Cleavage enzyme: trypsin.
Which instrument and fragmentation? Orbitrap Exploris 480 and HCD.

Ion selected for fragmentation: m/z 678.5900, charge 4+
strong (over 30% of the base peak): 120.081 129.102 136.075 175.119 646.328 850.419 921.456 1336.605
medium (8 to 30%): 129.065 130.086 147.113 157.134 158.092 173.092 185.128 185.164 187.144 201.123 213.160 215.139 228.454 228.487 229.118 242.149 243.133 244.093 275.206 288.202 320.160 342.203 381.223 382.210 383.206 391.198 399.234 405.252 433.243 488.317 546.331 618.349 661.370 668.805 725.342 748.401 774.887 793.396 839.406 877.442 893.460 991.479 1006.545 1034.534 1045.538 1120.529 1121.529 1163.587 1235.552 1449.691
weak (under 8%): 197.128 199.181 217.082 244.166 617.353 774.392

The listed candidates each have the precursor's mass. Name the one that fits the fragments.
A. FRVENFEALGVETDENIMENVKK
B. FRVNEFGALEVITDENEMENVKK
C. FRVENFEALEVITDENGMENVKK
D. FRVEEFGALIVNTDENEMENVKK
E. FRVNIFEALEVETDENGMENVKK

Best fit: B
Tally of matched b and y ions: 11 for A, 21 for B, 7 for C, 11 for D and 5 for E.

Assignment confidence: high
What each peak is:
147.113: y1
275.206: y2
488.317: y4
617.353: y5
748.401: y6
877.442: y7
991.479: y8
1120.529: y9
1235.552: y10
1336.605: y11
668.805: y11²⁺
1449.691: y12
725.342: y12²⁺
774.887: y13²⁺
839.406: y14²⁺
646.328: b5
793.396: b6
850.419: b7
921.456: b8
1034.534: b9
1163.587: b10
129.102: y1-H2O
130.086: y1-NH3
893.460: a8
1006.545: a9
129.065: int. GA
157.134: int. AL-CO
185.128: int. AL
185.164: int. VI-CO
187.144: int. IT-CO
197.128: int. IT-H2O
201.123: int. EV-CO
213.160: int. VI
215.139: int. IT
217.082: int. TD
229.118: int. EV
242.149: int. GAL
243.133: int. LE
244.093: int. NE
342.203: int. LEV
120.081: immonium F
1121.529: y9 isotope